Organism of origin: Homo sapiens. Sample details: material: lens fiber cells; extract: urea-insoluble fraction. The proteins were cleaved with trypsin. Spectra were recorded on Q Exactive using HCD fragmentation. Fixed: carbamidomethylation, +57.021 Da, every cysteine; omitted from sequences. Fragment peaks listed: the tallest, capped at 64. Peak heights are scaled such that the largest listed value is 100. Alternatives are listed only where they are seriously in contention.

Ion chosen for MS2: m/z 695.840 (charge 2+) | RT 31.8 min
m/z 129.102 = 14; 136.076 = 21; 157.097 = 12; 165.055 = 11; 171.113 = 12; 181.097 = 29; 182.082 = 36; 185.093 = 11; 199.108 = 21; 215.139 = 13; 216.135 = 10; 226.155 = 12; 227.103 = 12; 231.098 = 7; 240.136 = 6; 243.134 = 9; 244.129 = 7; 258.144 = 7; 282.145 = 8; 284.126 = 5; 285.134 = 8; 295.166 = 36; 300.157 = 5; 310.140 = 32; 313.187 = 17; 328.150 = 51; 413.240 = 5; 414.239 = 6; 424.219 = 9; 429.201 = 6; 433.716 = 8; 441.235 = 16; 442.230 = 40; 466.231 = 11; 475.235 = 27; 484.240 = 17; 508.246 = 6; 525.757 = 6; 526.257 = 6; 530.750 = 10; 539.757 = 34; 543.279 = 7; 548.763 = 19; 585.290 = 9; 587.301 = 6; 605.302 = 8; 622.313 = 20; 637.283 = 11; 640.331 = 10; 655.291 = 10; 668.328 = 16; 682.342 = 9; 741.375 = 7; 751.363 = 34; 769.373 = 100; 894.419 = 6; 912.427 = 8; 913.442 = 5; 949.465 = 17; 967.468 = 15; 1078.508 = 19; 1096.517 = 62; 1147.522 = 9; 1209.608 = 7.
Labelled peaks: {"y(1) +Y": 182.082, "y(2) +L": 295.166, "y(5) +PTE": 622.313, "b(2) +SP": 185.093, "b(3) +K": 313.187, "b(4) +E": 442.230, "b(6) +PE": 668.328, "b(7) +T": 769.373, "b(8) 2+ +P": 433.716, "b(9) +T": 967.468, "b(9) 2+": 484.240, "b(10) +E": 1096.517, "b(10) 2+": 548.763, "b(11) +L": 1209.608, "b(11) 2+": 605.302, "b(4)-H2O": 424.219, "b(7)-H2O": 751.363, "b(9)-H2O 2+": 475.235, "b(10)-H2O 2+": 539.757, "a(2)": 157.097, "a(4)": 414.239, "a(6)": 640.331, "a(7)": 741.375, "internal TP-CO": 171.113, "internal TP-H2O": 181.097, "internal TP": 199.108, "internal EL-CO": 215.139, "internal PK": 226.155, "internal EP": 227.103, "internal ET": 231.098, "internal KE-H2O": 240.136, "internal EL": 243.134, "internal KE": 258.144, "internal TPT-H2O": 282.145, "internal TPT": 300.157, "internal PET-H2O": 310.140, "internal PET": 328.150, "internal ETPT": 429.201, "internal PTEL": 441.235, "internal PETPTE": 655.291, "internal PKEPET": 682.342, "imm Y": 136.076}
Top candidate: SPKEPETPTELY
Posterior probability: 0.99
PTMs: none | Formula: C62H95N13O23 | Theoretical neutral mass: 1389.6664 Da | Explained intensity: 81% | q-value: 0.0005 | Observed mass: 1389.665 Da | Residues the ladder does not order: S1-P2, P5-E6